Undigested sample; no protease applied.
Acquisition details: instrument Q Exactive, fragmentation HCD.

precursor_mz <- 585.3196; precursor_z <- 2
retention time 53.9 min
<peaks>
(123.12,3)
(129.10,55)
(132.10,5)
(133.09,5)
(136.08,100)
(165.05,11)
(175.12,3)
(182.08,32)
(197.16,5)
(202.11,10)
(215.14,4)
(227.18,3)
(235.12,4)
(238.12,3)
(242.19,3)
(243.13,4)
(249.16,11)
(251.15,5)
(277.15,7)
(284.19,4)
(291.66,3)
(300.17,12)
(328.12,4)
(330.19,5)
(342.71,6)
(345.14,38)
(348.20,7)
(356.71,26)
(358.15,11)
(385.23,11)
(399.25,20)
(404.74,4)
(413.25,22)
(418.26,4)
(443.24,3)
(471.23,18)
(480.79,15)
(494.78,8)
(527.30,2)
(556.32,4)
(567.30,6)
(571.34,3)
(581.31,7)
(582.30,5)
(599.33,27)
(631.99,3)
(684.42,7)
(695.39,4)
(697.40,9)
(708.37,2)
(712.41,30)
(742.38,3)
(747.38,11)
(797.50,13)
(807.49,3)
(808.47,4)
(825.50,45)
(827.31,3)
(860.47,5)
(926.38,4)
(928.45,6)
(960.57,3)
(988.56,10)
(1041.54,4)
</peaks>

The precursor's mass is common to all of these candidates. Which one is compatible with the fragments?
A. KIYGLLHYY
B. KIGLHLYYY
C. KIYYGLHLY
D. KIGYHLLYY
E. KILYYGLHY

Candidate D. The b and y ion matches total 10 for A, 9 for B, 6 for C, 14 for D and 6 for E.

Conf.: almost certain
Interpreted peaks: 182.08 (y1) | 345.14 (y2) | 708.37 (y5) | 928.45 (y7) | 1041.54 (y8) | 242.19 (b2) | 599.33 (b5) | 300.17 (b5^2) | 712.41 (b6) | 356.71 (b6^2) | 825.50 (b7) | 413.25 (b7^2) | 988.56 (b8) | 494.78 (b8^2) | 582.30 (b5-NH3) | 291.66 (b5-NH3^2) | 695.39 (b6-NH3) | 348.20 (b6-NH3^2) | 807.49 (b7-H2O) | 808.47 (b7-NH3) | 404.74 (b7-NH3^2) | 571.34 (a5) | 684.42 (a6) | 797.50 (a7) | 960.57 (a8) | 227.18 (internal-LL) | 249.16 (internal-LY-CO) | 251.15 (internal-HL) | 277.15 (internal-LY) | 358.15 (internal-GYH) | 471.23 (internal-IGYH) | 527.30 (internal-YHLL) | 136.08 (immonium Y)